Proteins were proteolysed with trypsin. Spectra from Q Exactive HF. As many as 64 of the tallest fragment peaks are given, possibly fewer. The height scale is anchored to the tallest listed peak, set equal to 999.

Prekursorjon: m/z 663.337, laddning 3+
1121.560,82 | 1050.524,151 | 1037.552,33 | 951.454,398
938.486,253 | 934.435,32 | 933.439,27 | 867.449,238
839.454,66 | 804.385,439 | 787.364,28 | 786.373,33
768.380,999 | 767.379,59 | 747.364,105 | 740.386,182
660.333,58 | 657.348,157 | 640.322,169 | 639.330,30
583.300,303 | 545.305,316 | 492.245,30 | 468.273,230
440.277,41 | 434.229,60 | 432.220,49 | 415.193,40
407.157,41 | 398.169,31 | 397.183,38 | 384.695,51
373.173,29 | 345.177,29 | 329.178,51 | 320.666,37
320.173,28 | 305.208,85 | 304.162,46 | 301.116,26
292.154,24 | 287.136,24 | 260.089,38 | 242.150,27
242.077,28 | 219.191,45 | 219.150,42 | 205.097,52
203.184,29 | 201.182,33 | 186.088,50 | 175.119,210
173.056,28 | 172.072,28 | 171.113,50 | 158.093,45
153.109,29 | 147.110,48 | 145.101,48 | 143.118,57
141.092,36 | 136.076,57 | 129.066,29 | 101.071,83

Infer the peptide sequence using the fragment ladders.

Taking the precursor at m/z 663.337 with its charge of 3+, we get a neutral mass of 1986.989 Da.

y ions: C-terminus first, starting mass water plus a proton (19.018):
y1 175.119: +156.101 = R
y2 304.162: +129.043 = E
y3 432.220: +128.058 = Q
y4 545.305: +113.085 = L/I
y5 660.333: +115.028 = D
y6 747.364: +87.031 = S
y7 804.385: +57.021 = G
y8 951.454: +147.069 = F
y9 1050.524: +99.070 = V
y10 1121.560: +71.036 = A
From: last y ion; to: whole peptide (MH+); difference: 866.44 = a gap of unknown composition

Start at 1.007 (a proton) and follow the b series from the N-terminus:
b1 468.273: +467.266 = Y with the terminal +304.21
b2 583.300: +115.027 = D
b3 640.322: +57.022 = G
b4 768.380: +128.058 = Q
b5 867.449: +99.069 = V
b6 938.486: +71.037 = A
b7 1037.552: +99.066 = V

The spectrum matches (itraq8)-YDGQVAVFGSDLQER, whose calculated mass is 1986.995 Da. The mass differences alone cannot distinguish L from I.

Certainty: secure
Labelled peaks: [(175.119, "y1 +R"), (304.162, "y2 +E"), (432.220, "y3 +Q"), (545.305, "y4 +L"), (660.333, "y5 +D"), (747.364, "y6 +S"), (804.385, "y7 +G"), (951.454, "y8 +F"), (1050.524, "y9 +V"), (1121.560, "y10 +A"), (468.273, "b1 +(itraq8)-Y"), (583.300, "b2 +D"), (640.322, "b3 +G"), (768.380, "b4 +Q"), (867.449, "b5 +V"), (938.486, "b6 +A"), (1037.552, "b7 +V"), (158.093, "y1-17"), (287.136, "y2-17"), (415.193, "y3-17"), (786.373, "y7-18"), (787.364, "y7-17"), (933.439, "y8-18"), (934.435, "y8-17"), (440.277, "a1"), (740.386, "a4"), (839.454, "a5"), (143.118, "int. VA-28"), (171.113, "int. VA"), (173.056, "int. DG"), (186.088, "int. GQ"), (205.097, "int. FG"), (242.077, "int. GSD-18"), (242.150, "int. LQ"), (260.089, "int. GSD"), (301.116, "int. DGQ"), (373.173, "int. GSDL"), (407.157, "int. FGSD"), (101.071, "imm Q"), (136.076, "imm Y")]